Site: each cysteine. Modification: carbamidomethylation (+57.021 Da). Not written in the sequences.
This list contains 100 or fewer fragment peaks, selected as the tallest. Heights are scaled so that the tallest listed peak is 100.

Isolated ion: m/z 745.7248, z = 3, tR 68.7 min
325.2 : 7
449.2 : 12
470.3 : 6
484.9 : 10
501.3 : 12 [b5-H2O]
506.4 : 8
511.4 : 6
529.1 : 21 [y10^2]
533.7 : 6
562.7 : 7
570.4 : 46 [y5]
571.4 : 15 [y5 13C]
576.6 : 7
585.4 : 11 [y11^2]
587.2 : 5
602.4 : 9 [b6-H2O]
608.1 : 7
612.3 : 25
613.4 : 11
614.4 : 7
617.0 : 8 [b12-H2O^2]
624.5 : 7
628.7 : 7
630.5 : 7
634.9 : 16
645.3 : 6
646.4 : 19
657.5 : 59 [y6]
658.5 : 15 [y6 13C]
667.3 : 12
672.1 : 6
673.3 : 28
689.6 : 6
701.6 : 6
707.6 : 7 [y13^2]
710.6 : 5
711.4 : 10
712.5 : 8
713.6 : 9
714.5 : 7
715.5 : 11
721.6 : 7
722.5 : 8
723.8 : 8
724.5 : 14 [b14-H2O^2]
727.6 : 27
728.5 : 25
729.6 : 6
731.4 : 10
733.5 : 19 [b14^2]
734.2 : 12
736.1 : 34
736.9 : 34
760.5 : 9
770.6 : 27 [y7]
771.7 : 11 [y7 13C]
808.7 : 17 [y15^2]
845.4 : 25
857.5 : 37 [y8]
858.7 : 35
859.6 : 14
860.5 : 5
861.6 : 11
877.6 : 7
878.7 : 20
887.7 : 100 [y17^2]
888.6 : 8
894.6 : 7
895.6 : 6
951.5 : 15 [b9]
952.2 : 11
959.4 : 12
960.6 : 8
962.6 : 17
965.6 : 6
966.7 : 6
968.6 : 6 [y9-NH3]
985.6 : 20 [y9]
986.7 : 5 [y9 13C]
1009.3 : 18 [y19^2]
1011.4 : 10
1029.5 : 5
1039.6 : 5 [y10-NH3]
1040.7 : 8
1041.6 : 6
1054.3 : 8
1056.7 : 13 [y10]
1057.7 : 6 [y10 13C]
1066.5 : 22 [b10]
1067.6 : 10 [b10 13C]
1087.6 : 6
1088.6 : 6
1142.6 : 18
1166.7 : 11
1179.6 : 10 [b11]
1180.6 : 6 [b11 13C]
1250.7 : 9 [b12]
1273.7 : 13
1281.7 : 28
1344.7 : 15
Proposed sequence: AFDKGTTTEDIAQSISPGLRK
Certainty: confident
Other possibilities: none in contention
PTMs: none
Chemical formula: C96H159N27O34
Precursor mass error: -0.8 ppm
Protein match: Threonine--tRNA ligase (thrS, A6QHL6)
Measured neutral mass: 2234.153 Da
Order not fixed by the main ion series: A1-F2, D3-K4, G5-T6, P17-K21

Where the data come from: The sample originates from Staphylococcus aureus subsp. aureus str. Newman. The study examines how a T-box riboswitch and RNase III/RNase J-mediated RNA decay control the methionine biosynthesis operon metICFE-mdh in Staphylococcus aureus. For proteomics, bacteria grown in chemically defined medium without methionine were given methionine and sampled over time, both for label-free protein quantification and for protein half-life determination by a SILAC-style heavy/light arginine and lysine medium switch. Conditions of this sample: strain: Newman; material: cells; medium: chemically defined medium without methionine; treatment: methionine addition after methionine deprivation; dose: 10 mM methionine; time: 240 min after methionine addition; method: Orbitrap Elite, label-free. Digestion: trypsin. The data were collected using CID fragmentation. Expect fragment mass errors of up to 0.5 m/z.